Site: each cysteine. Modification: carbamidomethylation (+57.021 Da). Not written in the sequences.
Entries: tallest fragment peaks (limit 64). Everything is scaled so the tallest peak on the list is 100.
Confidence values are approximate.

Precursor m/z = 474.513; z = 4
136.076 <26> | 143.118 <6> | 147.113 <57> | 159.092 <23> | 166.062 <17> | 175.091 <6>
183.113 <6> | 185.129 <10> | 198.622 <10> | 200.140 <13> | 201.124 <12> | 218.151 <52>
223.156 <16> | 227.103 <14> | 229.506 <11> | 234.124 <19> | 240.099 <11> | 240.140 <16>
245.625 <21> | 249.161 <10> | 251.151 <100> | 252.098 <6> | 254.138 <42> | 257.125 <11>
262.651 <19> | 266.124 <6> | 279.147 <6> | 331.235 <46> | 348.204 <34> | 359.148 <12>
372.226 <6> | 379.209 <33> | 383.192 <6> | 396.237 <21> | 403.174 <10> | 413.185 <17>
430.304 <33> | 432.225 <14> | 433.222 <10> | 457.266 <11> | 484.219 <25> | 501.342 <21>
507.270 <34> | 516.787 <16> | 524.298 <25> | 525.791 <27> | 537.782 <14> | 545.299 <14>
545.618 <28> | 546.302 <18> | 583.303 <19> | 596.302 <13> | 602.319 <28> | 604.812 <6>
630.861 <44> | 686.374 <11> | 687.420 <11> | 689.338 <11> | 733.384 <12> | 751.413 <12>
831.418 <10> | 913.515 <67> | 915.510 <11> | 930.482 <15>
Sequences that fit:
1. LHQQQPLHPEWAVLAK (prob. 99%)
Modified residues: none
Monoisotopic mass: 1894.0214 Da
Matched intensity: 65%
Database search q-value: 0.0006
Taxon: Mus musculus
Peptide ends: one end was not made by the enzyme
Order taken from the database: L1-H2, P6-L7, P9-E10
Labelled peaks: 251.151 b2, 913.515 y8, 147.113 y1, 218.151 y2, 331.235 y3, 630.861 y11++, 254.138 b4++, 507.270 b4, 348.204 int PLH, 430.304 y4, 379.209 b3, 525.791 y9++, 484.219 int PEWA, 159.092 immonium W, 245.625 b4-NH3++, 501.342 y5, 413.185 int PEW, 223.156 a2, 516.787 y9-H2O++, 227.103 int PE, 200.140 y2-H2O, 596.302 b10-NH3++, 201.124 y2-NH3, 686.374 y12-NH3++, 687.420 y6, 689.338 b11-NH3++, 257.125 int QQ, 457.266 y8++, 185.129 int LA, 266.124 int HQ, 604.812 b10++

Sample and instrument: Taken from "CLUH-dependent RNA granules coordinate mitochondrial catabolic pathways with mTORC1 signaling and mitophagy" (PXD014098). Source species: Mus musculus. The study asks how the mRNA-binding protein CLUH organises mitochondrial metabolism in liver cells in response to nutrients. Label-free proteomics compared primary hepatocytes from liver-specific Cluh knockout mice and wild-type littermates, under basal glucose-rich medium and after 2 h of HBSS starvation. Sample details: material: primary hepatocytes; genotype: liver-specific Cluh knockout. Proteolysis: trypsin. Instrument: Q Exactive (fragmentation by HCD).